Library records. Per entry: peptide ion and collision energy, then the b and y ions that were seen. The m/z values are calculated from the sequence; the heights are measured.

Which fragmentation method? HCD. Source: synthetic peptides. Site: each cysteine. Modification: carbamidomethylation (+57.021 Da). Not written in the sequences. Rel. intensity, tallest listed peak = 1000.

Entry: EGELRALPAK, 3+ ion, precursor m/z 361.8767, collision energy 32
mz:147.113 int:837 y1
mz:158.105 int:202 y3^2+
mz:187.071 int:48 b2
mz:218.150 int:707 y2
mz:315.203 int:1000 y3
mz:328.216 int:140 y6^2+
mz:384.758 int:188 y7^2+
mz:428.287 int:38 y4
mz:449.279 int:40 y8^2+
mz:477.790 int:87 y9^2+
mz:499.324 int:29 y5
mz:585.299 int:19 b5
mz:655.425 int:4 y6
mz:656.336 int:8 b6
mz:768.509 int:8 y7
mz:769.420 int:15 b7

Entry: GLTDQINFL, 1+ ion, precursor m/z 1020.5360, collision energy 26
mz:171.113 int:56 b2
mz:272.160 int:96 b3
mz:279.170 int:56 y2
mz:387.187 int:117 b4
mz:506.297 int:66 y4
mz:515.246 int:534 b5
mz:628.330 int:860 b6
mz:634.356 int:80 y5
mz:742.373 int:389 b7
mz:889.441 int:1000 b8

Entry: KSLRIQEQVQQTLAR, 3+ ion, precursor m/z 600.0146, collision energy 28
mz:175.119 int:134 y1
mz:216.134 int:20 b2
mz:246.156 int:92 y2
mz:294.677 int:23 y5^2+
mz:358.706 int:68 y6^2+
mz:359.240 int:98 y3
mz:363.735 int:61 b6^2+
mz:408.240 int:46 y7^2+
mz:428.256 int:141 b7^2+
mz:460.288 int:308 y4
mz:472.270 int:22 y8^2+
mz:485.319 int:24 b4
mz:492.285 int:500 b8^2+
mz:541.819 int:448 b9^2+
mz:588.346 int:639 y5
mz:605.849 int:202 b10^2+
mz:669.878 int:76 b11^2+
mz:716.405 int:703 y6
mz:720.402 int:24 b12^2+
mz:726.462 int:46 b6
mz:735.413 int:34 y12^2+
mz:791.955 int:149 y13^2+
mz:812.462 int:18 b14^2+
mz:815.473 int:274 y7
mz:835.471 int:1000 y14^2+
mz:855.505 int:90 b7
mz:943.532 int:48 y8
mz:983.563 int:128 b8
mz:1072.575 int:27 y9
mz:1082.632 int:74 b9
mz:1210.690 int:14 b10

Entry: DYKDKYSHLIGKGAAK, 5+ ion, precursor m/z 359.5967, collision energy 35
mz:145.097 int:86 y3^2+
mz:147.113 int:929 y1
mz:173.608 int:39 y4^2+
mz:218.150 int:525 y2
mz:237.655 int:34 y5^2+
mz:253.169 int:58 y8^3+
mz:266.166 int:239 y6^2+
mz:279.098 int:18 b2
mz:289.187 int:178 y3
mz:298.855 int:109 y9^3+
mz:322.708 int:302 y7^2+
mz:327.866 int:145 y10^3+
mz:346.208 int:1000 y4
mz:379.250 int:83 y8^2+
mz:382.221 int:128 y11^3+
mz:407.193 int:116 b3
mz:424.919 int:44 y12^3+
mz:447.780 int:149 y9^2+
mz:463.261 int:66 y13^3+
mz:474.303 int:99 y5
mz:491.296 int:143 y10^2+
mz:505.960 int:35 y14^3+
mz:519.238 int:93 b8^2+
mz:522.219 int:38 b4
mz:531.325 int:698 y6
mz:572.827 int:60 y11^2+
mz:575.780 int:41 b9^2+
mz:644.409 int:215 y7
mz:694.388 int:18 y13^2+
mz:757.493 int:88 y8

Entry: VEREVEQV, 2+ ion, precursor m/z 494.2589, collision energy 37
mz:118.086 int:292 y1
mz:229.118 int:626 b2
mz:246.145 int:51 y2
mz:385.219 int:205 b3
mz:514.262 int:628 b4
mz:613.330 int:501 b5
mz:742.373 int:1000 b6
mz:759.400 int:266 y6
mz:870.432 int:236 b7
mz:888.442 int:48 y7

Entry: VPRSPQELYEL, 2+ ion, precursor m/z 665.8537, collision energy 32
mz:132.102 int:111 y1
mz:197.128 int:122 b2
mz:261.145 int:96 y2
mz:333.190 int:51 b6^2+
mz:353.230 int:56 b3
mz:397.711 int:305 b7^2+
mz:424.208 int:76 y3
mz:440.262 int:146 b4
mz:454.253 int:193 b8^2+
mz:535.785 int:89 b9^2+
mz:600.306 int:35 b10^2+
mz:665.373 int:282 b6
mz:794.416 int:825 b7
mz:907.500 int:1000 b8
mz:1070.563 int:591 b9
mz:1134.579 int:35 y9
mz:1199.605 int:163 b10
mz:1231.632 int:52 y10

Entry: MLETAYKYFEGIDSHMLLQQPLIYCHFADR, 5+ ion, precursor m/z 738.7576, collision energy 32
mz:175.119 int:599 y1
mz:181.095 int:119 y3^2+
mz:245.132 int:876 b2
mz:290.146 int:82 y2
mz:323.159 int:123 y5^2+
mz:361.183 int:152 y3
mz:374.174 int:198 b3
mz:403.174 int:119 y6^2+
mz:431.213 int:76 y10^3+
mz:484.706 int:268 y7^2+
mz:508.251 int:344 y4
mz:541.248 int:364 y8^2+
mz:645.310 int:394 y5
mz:646.316 int:1000 y10^2+
mz:681.341 int:112 y16^3+
mz:709.323 int:87 b6
mz:710.346 int:233 y11^2+
mz:710.352 int:233 y17^3+
mz:774.375 int:110 y12^2+
mz:800.385 int:102 b20^3+
mz:805.341 int:453 y6
mz:830.917 int:166 y13^2+
mz:837.417 int:159 b7
mz:848.411 int:164 y21^3+
mz:887.459 int:331 y14^2+
mz:893.411 int:201 b15^2+
mz:952.979 int:246 y15^2+
mz:968.404 int:881 y7
mz:1000.481 int:113 b8
mz:1072.520 int:128 y26^3+
mz:1081.488 int:464 y8
mz:1194.572 int:139 y9
mz:1291.625 int:484 y10

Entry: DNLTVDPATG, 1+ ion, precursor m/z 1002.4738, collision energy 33
mz:177.087 int:118 y2
mz:230.077 int:1000 b2
mz:248.124 int:64 y3
mz:343.161 int:407 b3
mz:345.177 int:780 y4
mz:444.209 int:333 b4
mz:460.204 int:185 y5
mz:543.277 int:47 b5
mz:658.304 int:51 b6
mz:660.320 int:12 y7
mz:826.394 int:18 b8
mz:927.442 int:25 b9

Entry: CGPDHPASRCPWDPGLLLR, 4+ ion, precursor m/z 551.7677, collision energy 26
mz:175.119 int:98 y1
mz:218.059 int:158 b2
mz:284.103 int:49 b5^2+
mz:288.203 int:215 y2
mz:334.726 int:877 y6^2+
mz:368.148 int:24 b7^2+
mz:392.240 int:47 y7^2+
mz:401.287 int:290 y3
mz:430.139 int:34 b4
mz:474.533 int:78 b12^3+
mz:512.875 int:715 b13^3+
mz:514.371 int:144 y4
mz:546.624 int:725 y14^3+
mz:567.198 int:367 b5
mz:571.393 int:308 y5
mz:592.310 int:128 y15^3+
mz:630.653 int:36 y16^3+
mz:663.004 int:541 y17^3+
mz:668.445 int:1000 y6
mz:682.011 int:426 y18^3+
mz:735.388 int:128 y12^2+
mz:768.809 int:504 b13^2+
mz:770.906 int:130 y13^2+
mz:783.472 int:110 y7
mz:819.433 int:323 y14^2+
mz:845.846 int:116 b15^2+
mz:887.962 int:34 y15^2+

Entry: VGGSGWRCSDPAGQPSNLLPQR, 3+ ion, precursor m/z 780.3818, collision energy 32
mz:157.097 int:82 b2
mz:175.119 int:64 y1
mz:214.119 int:20 b3
mz:303.178 int:25 y2
mz:400.230 int:450 y3
mz:462.767 int:239 y8^2+
mz:513.314 int:166 y4
mz:531.725 int:86 b10^2+
mz:580.251 int:39 b11^2+
mz:615.770 int:57 b12^2+
mz:626.398 int:91 y5
mz:644.280 int:58 b13^2+
mz:700.353 int:32 b7
mz:708.310 int:70 b14^2+
mz:740.441 int:127 y6
mz:827.473 int:205 y7
mz:924.526 int:1000 y8
mz:1052.585 int:27 y9
mz:1062.442 int:535 b10
mz:1109.606 int:155 y10
mz:1120.535 int:35 y21^2+
mz:1230.532 int:65 b12
mz:1287.553 int:126 b13
mz:1415.612 int:172 b14

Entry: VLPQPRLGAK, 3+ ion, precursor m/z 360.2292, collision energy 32
mz:147.113 int:71 y1
mz:213.160 int:87 b2
mz:218.150 int:13 y2
mz:275.171 int:20 y3
mz:321.208 int:86 y6^2+
mz:385.238 int:18 y7^2+
mz:388.255 int:28 y4
mz:433.764 int:148 y8^2+
mz:490.306 int:7 y9^2+
mz:544.357 int:24 y5
mz:641.409 int:1000 y6
mz:769.468 int:124 y7
mz:866.521 int:10 y8

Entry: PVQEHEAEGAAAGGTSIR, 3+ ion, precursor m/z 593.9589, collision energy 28
mz:175.119 int:51 y1
mz:197.128 int:171 b2
mz:331.185 int:60 y7^2+
mz:360.669 int:63 b6^2+
mz:375.235 int:37 y3
mz:396.188 int:113 b7^2+
mz:460.709 int:228 b8^2+
mz:476.283 int:71 y4
mz:489.220 int:482 b9^2+
mz:524.738 int:597 b10^2+
mz:533.304 int:213 y5
mz:560.257 int:575 b11^2+
mz:590.326 int:1000 y6
mz:595.294 int:78 y13^2+
mz:595.775 int:111 b12^2+
mz:661.363 int:600 y7
mz:728.345 int:134 y15^2+
mz:732.400 int:324 y8
mz:791.368 int:121 b7
mz:792.374 int:120 y16^2+
mz:841.908 int:63 y17^2+
mz:860.458 int:104 y10
mz:920.411 int:59 b8
mz:977.432 int:58 b9
mz:989.501 int:53 y11
mz:1048.469 int:150 b10
mz:1119.506 int:89 b11

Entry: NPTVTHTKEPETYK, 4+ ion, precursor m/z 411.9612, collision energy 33
mz:147.113 int:1000 y1
mz:206.116 int:45 y3^2+
mz:212.103 int:64 b2
mz:310.176 int:696 y2
mz:313.151 int:26 b3
mz:319.163 int:607 y5^2+
mz:378.193 int:121 y9^3+
mz:411.224 int:832 y3
mz:411.875 int:246 y10^3+
mz:412.219 int:366 b4
mz:440.238 int:32 b8^2+
mz:444.898 int:47 y11^3+
mz:447.732 int:148 y7^2+
mz:478.581 int:23 y12^3+
mz:498.256 int:222 y8^2+
mz:500.244 int:20 b13^3+
mz:510.931 int:86 y13^3+
mz:540.266 int:268 y4
mz:566.785 int:192 y9^2+
mz:617.309 int:389 y10^2+
mz:617.807 int:241 b11^2+
mz:637.319 int:707 y5
mz:666.843 int:104 y11^2+
mz:717.367 int:144 y12^2+
mz:766.362 int:276 y6
mz:894.457 int:116 y7
mz:995.504 int:131 y8